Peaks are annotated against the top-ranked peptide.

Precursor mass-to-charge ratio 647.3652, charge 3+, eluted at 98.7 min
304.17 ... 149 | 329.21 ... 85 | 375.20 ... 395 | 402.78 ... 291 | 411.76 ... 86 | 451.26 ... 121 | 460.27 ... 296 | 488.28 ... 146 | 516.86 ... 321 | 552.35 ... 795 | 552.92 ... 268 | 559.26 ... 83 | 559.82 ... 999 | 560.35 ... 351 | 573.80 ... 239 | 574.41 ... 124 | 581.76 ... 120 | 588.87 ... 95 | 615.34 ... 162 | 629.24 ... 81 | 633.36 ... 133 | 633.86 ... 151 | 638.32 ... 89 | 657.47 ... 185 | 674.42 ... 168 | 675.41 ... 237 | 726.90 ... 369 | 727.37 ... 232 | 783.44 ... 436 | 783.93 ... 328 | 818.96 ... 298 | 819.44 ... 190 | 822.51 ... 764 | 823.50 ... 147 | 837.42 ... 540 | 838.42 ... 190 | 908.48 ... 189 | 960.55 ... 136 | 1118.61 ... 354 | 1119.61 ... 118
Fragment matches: y2 (304.17), y3 (375.20), y4 (488.28), y5 (559.26), y6 (674.42), y7 (837.42), y8 (908.48), y10 (1118.61), y10^2 (559.82), y11^2 (633.36), b3 (574.41), b4 (675.41), b5 (822.51), b5^2 (411.76), b6^2 (460.27), b7^2 (516.86), b8^2 (552.35), b11^2 (726.90), b12^2 (783.44), b13^2 (818.96), b4-18 (657.47), b5 13C (823.50), y7 13C (838.42), y10 13C (1119.61)
Hits:
- [+304.2071]-GIVTFPLAYDALAER 99%
Modifications: a TMTpro tag on the N-terminus; Formula: C84[13C]7H143N19[15N]2O25; Precursor mass error: -0.1 ppm; Matched intensity: 72%; Backbone bonds with an ion: 11 of 14; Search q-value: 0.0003; From protein: Putative septum site-determining protein (KY5_5138, A0A291QF65); Species: Streptomyces formicae; Precursor neutral mass: 1939.074 Da; Order taken from the database: G1-V3, E14-R15

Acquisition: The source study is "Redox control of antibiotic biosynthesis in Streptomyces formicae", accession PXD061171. The sample material stems from Streptomyces formicae. Sample conditions: material: whole-cell biomass; medium: SFM agar; time: 5 days growth. Protease: trypsin. Recorded with CID fragmentation (instrument: Orbitrap Eclipse). Fragment tolerance: 0.5 m/z.